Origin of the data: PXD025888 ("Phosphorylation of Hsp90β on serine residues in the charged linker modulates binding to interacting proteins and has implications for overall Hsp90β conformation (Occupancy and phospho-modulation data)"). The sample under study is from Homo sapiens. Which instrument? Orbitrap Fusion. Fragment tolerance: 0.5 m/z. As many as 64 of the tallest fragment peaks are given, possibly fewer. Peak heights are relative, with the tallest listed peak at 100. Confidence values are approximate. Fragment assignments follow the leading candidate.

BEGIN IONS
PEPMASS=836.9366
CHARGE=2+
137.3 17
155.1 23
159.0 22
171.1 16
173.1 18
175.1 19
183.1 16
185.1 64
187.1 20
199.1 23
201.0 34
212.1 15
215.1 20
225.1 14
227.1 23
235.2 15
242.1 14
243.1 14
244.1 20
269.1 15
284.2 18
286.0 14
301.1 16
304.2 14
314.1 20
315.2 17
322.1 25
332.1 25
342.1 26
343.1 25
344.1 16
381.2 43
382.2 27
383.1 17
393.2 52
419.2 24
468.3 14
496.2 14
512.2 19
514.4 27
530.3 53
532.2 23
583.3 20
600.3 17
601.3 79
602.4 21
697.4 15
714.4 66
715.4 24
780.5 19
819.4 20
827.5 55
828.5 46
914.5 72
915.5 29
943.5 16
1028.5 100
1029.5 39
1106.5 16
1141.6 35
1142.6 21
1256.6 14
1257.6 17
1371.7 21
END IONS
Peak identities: a2 = 173.1 | b2-H2O = 183.1 | y1 = 185.1 | b2 = 201.0 | b3-H2O = 284.2 | y2-H2O = 304.2 | y2 = 322.1 | y3 = 393.2 | y4-H2O = 512.2 | y4 = 530.3 | b5 = 532.2 | y5-H2O = 583.3 | y5 = 601.3 | y5+i = 602.4 | y6-NH3 = 697.4 | y6 = 714.4 | y6+i = 715.4 | y14(2+) = 780.5 | y7 = 827.5 | y8 = 914.5 | y8+i = 915.5 | y9 = 1028.5 | y9+i = 1029.5 | y10 = 1141.6 | y10+i = 1142.6 | y11 = 1256.6 | y12 = 1371.7
Proposed peptide: LSTDDLNSLIAHAHR[Label:13C(6)15N(4)] (0.99)
PTMs: a heavy SILAC label on R15
Formula: C64[13C]6H115N19[15N]4O24
Calculated monoisotopic mass: 1671.8568 Da
Precursor mass error: +1.1 ppm
Matched intensity: 56%
Precursor neutral mass: 1671.859 Da